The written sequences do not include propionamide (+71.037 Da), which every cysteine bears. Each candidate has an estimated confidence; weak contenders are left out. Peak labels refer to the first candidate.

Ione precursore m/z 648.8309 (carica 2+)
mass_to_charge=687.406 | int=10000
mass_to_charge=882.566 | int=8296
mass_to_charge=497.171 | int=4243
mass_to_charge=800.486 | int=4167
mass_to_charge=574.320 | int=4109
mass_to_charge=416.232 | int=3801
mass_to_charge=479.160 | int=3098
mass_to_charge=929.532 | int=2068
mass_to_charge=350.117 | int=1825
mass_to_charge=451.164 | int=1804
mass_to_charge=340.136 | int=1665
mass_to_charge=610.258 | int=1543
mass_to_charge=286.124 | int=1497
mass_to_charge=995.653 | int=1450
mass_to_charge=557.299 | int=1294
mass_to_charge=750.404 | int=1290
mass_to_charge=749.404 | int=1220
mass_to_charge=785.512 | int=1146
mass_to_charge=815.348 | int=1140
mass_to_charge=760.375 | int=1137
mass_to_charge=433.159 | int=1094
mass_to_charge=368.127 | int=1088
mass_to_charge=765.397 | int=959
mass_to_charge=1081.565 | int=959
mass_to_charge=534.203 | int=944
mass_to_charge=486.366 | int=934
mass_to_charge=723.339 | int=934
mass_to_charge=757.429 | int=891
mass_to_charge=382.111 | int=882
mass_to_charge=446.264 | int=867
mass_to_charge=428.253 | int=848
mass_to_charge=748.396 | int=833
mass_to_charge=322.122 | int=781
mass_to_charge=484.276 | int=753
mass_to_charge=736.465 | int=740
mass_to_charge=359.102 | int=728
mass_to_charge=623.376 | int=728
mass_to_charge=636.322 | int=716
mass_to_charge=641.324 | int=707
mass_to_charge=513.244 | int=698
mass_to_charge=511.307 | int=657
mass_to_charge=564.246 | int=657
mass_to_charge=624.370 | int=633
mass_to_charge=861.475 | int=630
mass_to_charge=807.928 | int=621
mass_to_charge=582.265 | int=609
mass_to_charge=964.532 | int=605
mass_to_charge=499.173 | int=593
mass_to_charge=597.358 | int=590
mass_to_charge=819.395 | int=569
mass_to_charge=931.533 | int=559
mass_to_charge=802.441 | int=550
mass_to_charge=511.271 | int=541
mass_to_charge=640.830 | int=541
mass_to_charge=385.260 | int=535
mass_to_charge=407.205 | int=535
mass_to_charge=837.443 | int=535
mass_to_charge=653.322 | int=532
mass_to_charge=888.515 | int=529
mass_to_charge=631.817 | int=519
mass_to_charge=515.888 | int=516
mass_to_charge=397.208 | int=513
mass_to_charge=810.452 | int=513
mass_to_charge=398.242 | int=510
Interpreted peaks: no assignments
Putative peptide: unknown

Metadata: The sample was obtained from Homo sapiens. Enzyme used for proteolysis: trypsin. Mass spectrometer used: timsTOF Pro.